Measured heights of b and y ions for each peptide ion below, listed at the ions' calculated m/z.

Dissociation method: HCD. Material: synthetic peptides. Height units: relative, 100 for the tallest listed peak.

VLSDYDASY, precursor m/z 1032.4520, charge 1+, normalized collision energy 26
182.081 6 y1
213.160 45 b2
269.113 18 y2
300.192 20 b3
340.150 12 y3
415.219 60 b4
455.177 10 y4
578.282 51 b5
618.241 26 y5
693.309 100 b6
733.268 5 y6
764.346 87 b7
820.300 20 y7
851.378 45 b8
933.384 5 y8

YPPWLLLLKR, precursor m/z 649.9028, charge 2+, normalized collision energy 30
175.119 4 y1
261.123 19 b2
303.214 1 y2
358.176 2 b3
416.298 2 y3
471.318 2 y7²⁺
519.845 26 y8²⁺
529.382 4 y4
544.255 2 b4
568.371 100 y9²⁺
642.466 7 y5
657.340 2 b5
755.550 9 y6
770.424 1 b6
883.508 1 b7
941.629 8 y7
1038.682 90 y8
1135.735 2 y9

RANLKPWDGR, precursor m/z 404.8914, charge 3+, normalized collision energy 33
175.119 8 y1
228.140 2 b4²⁺
228.146 2 b2
232.140 43 y2
292.187 1 b5²⁺
315.653 47 y5²⁺
340.714 9 b6²⁺
342.188 33 b3
347.167 20 y3
379.701 2 y6²⁺
455.272 43 b4
491.267 3 b8²⁺
519.778 2 b9²⁺
528.783 2 y9²⁺
533.247 33 y4
583.367 35 b5
630.299 100 y5
758.394 2 y6

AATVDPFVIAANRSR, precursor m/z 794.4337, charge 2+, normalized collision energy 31
143.081 1 b2
175.119 1 y1
244.129 3 b3
262.151 1 y2
343.198 1 b4
394.230 1 y7²⁺
418.252 1 y3
443.764 1 y8²⁺
458.225 1 b5
517.299 1 y9²⁺
532.295 1 y4
555.277 1 b6
565.825 100 y10²⁺
603.332 1 y5
623.339 2 y11²⁺
672.873 1 y12²⁺
674.369 1 y6
702.346 1 b7
723.397 1 y13²⁺
758.915 1 y14²⁺
787.453 2 y7
801.414 1 b8
886.522 1 y8
914.498 1 b9
1033.590 1 y9
1130.643 2 y10
1245.670 1 y11
1326.716 1 b13
1344.738 1 y12
1413.749 1 b14